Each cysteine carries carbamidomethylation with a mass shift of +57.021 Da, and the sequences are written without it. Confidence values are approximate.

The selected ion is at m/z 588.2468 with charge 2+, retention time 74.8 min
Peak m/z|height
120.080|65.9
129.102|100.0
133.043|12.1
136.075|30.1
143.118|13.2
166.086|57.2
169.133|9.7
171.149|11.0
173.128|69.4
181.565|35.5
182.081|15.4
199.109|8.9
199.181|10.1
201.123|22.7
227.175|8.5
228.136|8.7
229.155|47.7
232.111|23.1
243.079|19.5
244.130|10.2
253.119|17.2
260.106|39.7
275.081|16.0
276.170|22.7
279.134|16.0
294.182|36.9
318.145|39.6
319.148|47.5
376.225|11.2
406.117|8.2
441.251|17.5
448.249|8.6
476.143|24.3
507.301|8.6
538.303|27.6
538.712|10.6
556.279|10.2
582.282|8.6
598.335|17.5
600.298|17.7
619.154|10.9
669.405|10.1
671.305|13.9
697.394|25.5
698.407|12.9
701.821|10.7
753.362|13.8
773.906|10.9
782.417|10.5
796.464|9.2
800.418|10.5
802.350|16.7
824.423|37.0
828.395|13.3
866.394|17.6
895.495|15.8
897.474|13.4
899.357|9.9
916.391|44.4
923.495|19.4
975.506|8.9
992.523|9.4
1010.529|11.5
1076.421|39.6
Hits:
1) VCNMDDFKF: very strong
Mods: only the fixed ones; Molecular formula: C51H74N12O16S2; Calculated mass: 1174.4787 Da; Precursor error: +0.3 ppm; Intensity explained: 32%; Backbone bonds with an ion: 8 of 8; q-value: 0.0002; Source protein: ATP-dependent RNA helicase SUPV3L1, mitochondrial (SUPV3L1, Q8IYB8); Location: 548-556; Neutral mass: 1174.479 Da; Order taken from the database: none
Explained peaks: y1 = 166.086; y2 = 294.182; y3 = 441.251; y4 = 556.279; y5 = 671.305; y6 = 802.350; y7 = 916.391; y8 = 1076.421; y8++ = 538.712; b2 = 260.106; y2-H2O = 276.170; y7-NH3 = 899.357; a2 = 232.111; internal NMDD = 476.143; imm F = 120.080; imm C(cam) = 133.043

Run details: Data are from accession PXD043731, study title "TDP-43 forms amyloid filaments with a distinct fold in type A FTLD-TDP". Species sampled: Homo sapiens. Protease used: chymotrypsin. The measurements used Orbitrap Eclipse as the mass spectrometer and HCD for fragmentation.